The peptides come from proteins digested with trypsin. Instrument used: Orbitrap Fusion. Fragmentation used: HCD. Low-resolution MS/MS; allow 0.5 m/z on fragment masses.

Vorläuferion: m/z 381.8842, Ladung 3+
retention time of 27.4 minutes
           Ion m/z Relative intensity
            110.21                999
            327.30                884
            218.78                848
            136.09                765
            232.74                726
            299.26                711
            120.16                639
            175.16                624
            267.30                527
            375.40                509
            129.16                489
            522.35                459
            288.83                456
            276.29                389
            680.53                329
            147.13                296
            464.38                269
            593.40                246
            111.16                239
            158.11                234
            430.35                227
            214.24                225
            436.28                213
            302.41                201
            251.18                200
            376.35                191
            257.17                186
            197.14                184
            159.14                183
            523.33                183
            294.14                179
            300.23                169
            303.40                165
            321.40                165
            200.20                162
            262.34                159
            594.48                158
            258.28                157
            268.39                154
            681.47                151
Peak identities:
m/z 110.21: imm. H
m/z 120.16: imm. F
m/z 129.16: a1
m/z 175.16: y1
m/z 197.14: b2-17
m/z 214.24: b2
m/z 232.74: b4^2+
m/z 276.29: b5^2+
m/z 299.26: a3
m/z 327.30: b3
m/z 375.40: y3
m/z 464.38: b4
m/z 522.35: y4
m/z 523.33: y4 isotope
m/z 593.40: y5
m/z 680.53: y6
m/z 681.47: y6 isotope
Putative peptide: RGLHSAFTVR
Probability: 0.99
Modifications: none | Formula: C50H82N18O13 | Calculated monoisotopic mass: 1142.6309 Da | Bonds covered: 7 of 9 | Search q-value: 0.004 | Peptide ends: one end was not made by the enzyme